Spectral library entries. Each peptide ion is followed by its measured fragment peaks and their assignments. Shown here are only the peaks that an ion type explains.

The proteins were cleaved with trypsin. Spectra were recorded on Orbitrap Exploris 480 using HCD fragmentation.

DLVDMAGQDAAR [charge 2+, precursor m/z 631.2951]
158.092 6 y1-NH3
175.118 38 y1
185.165 8 int(LV-CO)
186.087 5 int(GQ)
187.070 6 int(DA)
187.106 9 int(VD-CO)
201.122 100 a2
213.159 5 int(LV)
215.100 8 int(VD)
229.117 69 b2
244.091 6 int(QD)
247.074 5 int(DM)
317.191 14 y3
328.186 7 b3
443.208 5 b4
617.296 41 y6
688.333 38 y7
801.359 6 y8-H2O
819.372 35 y8
934.398 70 y9
1033.469 22 y10
Match confidence: 99%

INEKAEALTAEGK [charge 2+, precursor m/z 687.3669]
129.102 100 y1-H2O
130.086 15 y1-NH3
147.113 29 y1
186.123 13 y2-H2O
187.107 22 y2-NH3
204.134 56 y2
211.108 9 b2-NH3
228.134 44 b2
315.166 15 y3-H2O
329.183 7 a3
333.177 16 y3
357.175 17 b3
404.213 21 y4
505.261 22 y5
509.277 16 y10^2+
556.304 9 b5
573.802 10 y11^2+
618.347 10 y6
630.823 25 y12^2+
685.357 11 b6
689.380 19 y7
756.390 7 b7
818.419 25 y8
889.459 69 y9
1017.557 24 y10
1146.598 19 y11
Match confidence: 99%

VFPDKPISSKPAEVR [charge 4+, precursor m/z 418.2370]
120.080 100 imm(F)
158.092 5 y1-NH3
175.119 27 y1
183.113 11 int(IS-H2O)
185.092 7 int(PD-CO)
201.123 16 int(IS)
213.087 7 int(PD)
216.134 6 int(SK)
219.149 39 a2
244.130 7 int(DK)
247.147 6 b2
274.187 15 y2
277.154 6 y5-H2O^2+
286.164 18 y5^2+
341.182 8 int(PDK)
403.231 4 y3
437.244 4 y8^2+
474.267 10 y4
513.303 4 int(PISSK)
542.308 16 y10^2+
570.289 8 b5-NH3
571.316 49 y5
786.448 5 y7
873.476 11 y8
986.568 5 y9
Match confidence: 99%

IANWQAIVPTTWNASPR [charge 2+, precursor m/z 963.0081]
157.132 5 a2
159.091 14 imm(W)
171.111 5 int(PT-CO)
175.118 11 y1
185.126 10 b2
186.086 5 int(AN)
199.107 5 int(PT)
200.101 16 int(QA)
272.169 5 y2
273.132 6 int(NW-CO)
299.170 22 b3
301.127 5 int(NW)
315.141 10 int(WQ)
386.179 6 int(WQA)
429.185 7 int(NWQ)
457.249 5 a4
485.245 7 b4
500.219 7 int(ANWQ)
613.300 6 b5
667.317 13 b6-NH3
684.341 9 b6
1029.502 100 y9
1128.571 48 y10
1241.656 28 y11
1312.690 36 y12
1423.706 5 y13-NH3
1440.754 19 y13
Match confidence: 99%